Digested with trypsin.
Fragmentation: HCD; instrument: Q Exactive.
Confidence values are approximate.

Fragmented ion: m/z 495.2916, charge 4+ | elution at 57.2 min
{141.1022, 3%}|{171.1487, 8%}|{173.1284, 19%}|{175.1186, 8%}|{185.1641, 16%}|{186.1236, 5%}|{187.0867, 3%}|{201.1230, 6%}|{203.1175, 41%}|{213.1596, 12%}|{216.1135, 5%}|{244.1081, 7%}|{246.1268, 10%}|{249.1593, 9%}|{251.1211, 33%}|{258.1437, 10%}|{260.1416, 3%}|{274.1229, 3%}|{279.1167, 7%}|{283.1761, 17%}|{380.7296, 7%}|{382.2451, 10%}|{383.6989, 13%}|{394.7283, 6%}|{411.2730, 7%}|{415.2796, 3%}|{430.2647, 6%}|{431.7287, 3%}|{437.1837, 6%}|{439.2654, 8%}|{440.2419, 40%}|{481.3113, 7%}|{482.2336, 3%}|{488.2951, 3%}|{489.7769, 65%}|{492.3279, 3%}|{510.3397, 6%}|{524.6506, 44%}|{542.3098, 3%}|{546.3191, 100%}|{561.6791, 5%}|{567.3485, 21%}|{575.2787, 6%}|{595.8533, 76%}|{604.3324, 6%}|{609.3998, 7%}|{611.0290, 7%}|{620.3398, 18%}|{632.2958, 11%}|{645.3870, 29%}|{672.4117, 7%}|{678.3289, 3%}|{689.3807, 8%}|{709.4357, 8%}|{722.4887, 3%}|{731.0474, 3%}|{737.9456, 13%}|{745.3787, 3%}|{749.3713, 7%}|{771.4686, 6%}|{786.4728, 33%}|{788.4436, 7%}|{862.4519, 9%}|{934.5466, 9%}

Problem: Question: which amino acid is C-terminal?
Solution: R, arginine.

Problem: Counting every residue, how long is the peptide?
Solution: Residues: 18.

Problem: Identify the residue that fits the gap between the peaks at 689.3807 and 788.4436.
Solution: With a residue mass of 99.0684, valine (V) matches the gap of 99.0629.

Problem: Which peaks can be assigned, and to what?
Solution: 175.1186 y1, 185.1641 int VL-CO, 186.1236 int GK, 213.1596 int VL, 251.1211 a2, 260.1416 int MK, 279.1167 b2, 283.1761 int KPG, 382.2451 int PGKV, 383.6989 y7++, 394.7283 b7++, 411.2730 int KPGK, 431.7287 y8-NH3++, 440.2419 y8++, 481.3113 int PGKVV, 482.2336 y4, 489.7769 y9++, 524.6506 y15+++, 546.3191 y10++, 567.3485 y16+++, 595.8533 y11++, 611.0290 y17+++, 645.3870 y12++, 678.3289 y6-NH3, 689.3807 b6, 709.4357 y13++, 737.9456 y14++, 749.3713 y7-NH3, 786.4728 y15++, 788.4436 b7, 862.4519 y8-NH3

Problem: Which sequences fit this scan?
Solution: FMKPGKVVLVLAGRYSGR
Confidence: 99%
Next best: n/a

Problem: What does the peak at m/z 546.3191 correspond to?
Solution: Ion: y10++. m/z: 546.3191. Corresponds to the last 10 residues (LVLAGRYSGR), charge 2+.

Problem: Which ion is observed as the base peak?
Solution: Ion: y10++. m/z: 546.3191. Corresponds to the last 10 residues (LVLAGRYSGR), charge 2+.